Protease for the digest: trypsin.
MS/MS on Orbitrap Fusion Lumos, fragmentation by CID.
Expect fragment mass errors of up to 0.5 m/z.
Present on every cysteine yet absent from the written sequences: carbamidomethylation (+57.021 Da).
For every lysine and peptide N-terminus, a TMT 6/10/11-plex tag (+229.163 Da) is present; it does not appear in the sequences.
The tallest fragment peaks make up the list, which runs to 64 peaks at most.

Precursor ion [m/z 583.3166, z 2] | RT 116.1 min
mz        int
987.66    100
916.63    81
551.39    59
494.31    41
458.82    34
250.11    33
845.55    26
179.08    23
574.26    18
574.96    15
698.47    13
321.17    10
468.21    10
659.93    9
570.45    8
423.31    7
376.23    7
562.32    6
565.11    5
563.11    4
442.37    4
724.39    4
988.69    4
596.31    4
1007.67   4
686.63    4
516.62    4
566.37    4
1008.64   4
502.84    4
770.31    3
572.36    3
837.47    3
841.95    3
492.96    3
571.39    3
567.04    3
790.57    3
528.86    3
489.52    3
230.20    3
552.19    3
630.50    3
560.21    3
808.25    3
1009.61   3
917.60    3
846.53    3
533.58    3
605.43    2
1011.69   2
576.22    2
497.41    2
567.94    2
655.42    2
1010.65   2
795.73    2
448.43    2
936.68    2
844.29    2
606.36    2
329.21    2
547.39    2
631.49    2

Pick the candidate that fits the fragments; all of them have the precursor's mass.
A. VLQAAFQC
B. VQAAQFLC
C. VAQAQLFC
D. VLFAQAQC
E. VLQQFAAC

Pick E, VLQQFAAC. Totals of matched b and y ions: 8 for A, 5 for B, 5 for C, 7 for D and 14 for E.

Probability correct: 0.99
Peak assignments:
y_1: 179.08
y_2: 250.11
y_3: 321.17
b_1: 329.21
b_2: 442.37
y_4: 468.21
b_3: 570.45
b_3 iso1: 571.39
p-H2O 2+: 574.26
y_5: 596.31
b_4: 698.47
y_6: 724.39
y_7: 837.47
b_5: 845.55
b_5 iso1: 846.53
b_6: 916.63
b_6 iso1: 917.60
b_7: 987.66
b_7 iso1: 988.69